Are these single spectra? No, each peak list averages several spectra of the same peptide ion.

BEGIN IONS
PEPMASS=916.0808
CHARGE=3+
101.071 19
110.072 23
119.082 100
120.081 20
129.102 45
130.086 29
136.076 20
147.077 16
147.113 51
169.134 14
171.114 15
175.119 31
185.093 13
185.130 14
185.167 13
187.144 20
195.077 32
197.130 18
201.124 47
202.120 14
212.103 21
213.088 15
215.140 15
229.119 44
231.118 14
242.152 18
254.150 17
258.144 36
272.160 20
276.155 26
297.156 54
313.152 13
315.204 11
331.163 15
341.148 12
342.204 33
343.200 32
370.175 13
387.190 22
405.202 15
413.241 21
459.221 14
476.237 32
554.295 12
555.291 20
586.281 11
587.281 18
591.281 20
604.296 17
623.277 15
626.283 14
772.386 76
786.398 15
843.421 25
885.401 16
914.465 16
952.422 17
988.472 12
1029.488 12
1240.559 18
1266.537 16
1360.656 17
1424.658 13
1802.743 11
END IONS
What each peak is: {"y1": 147.11, "y2": 276.16, "y3": 405.20, "y4": 476.24, "y5": 604.30, "y7": 772.39, "y8": 843.42, "y9": 914.47, "y10": 1029.49, "y12^2": 586.28, "b3": 331.16, "b5": 459.22, "y1-18": 129.10, "y1-17": 130.09, "y2-18": 258.14, "y3-18": 387.19, "b2-18": 212.10, "b2-17": 213.09, "b3-18": 313.15, "b4-18": 370.18, "b6-18": 554.30, "a2": 202.12, "internal-GAL": 242.15, "internal-PAQ": 297.16, "internal-TGAL": 343.20, "internal-PAQAEE": 626.28, "Imm-Q": 101.07, "Imm-F": 120.08}
ID: TQTGALIM[Oxidation]IFDSADGAADAAPAQAEEK with a potassium ion in place of a proton (+37.956 Da); the site is not settled (confidence 90%)

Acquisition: The sample was prepared from Escherichia coli. Fragmentation | HCD.